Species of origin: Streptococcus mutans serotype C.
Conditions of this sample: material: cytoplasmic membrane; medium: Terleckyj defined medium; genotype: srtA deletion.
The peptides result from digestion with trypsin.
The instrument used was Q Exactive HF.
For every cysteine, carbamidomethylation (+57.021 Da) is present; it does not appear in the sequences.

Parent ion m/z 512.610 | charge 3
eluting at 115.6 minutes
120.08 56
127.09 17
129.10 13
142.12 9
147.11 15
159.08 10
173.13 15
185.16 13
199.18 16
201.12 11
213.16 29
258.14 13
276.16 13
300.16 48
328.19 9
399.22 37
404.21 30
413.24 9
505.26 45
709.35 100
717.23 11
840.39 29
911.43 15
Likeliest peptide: ADLVLLAMGFTGAEK
Confidence: firm, 99%
Elemental formula: C69H114N16O21S; Cleavages seen: 9 of 14; Organism: Streptococcus mutans; Observed mass: 1534.808 Da; Stretches of unproven order: A1-L3, G9-F10, G12-A13
What each peak is: 709.35 y(7); 120.08 imm. F; 300.16 b(3); 505.26 y(5); 399.22 b(4); 404.21 y(4); 213.16 int(LV); 840.39 y(8); 147.11 y(1); 911.43 y(9); 185.16 int(LV-CO); 129.10 y(1)-H2O; 258.14 y(2)-H2O; 276.16 y(2); 159.08 a(2)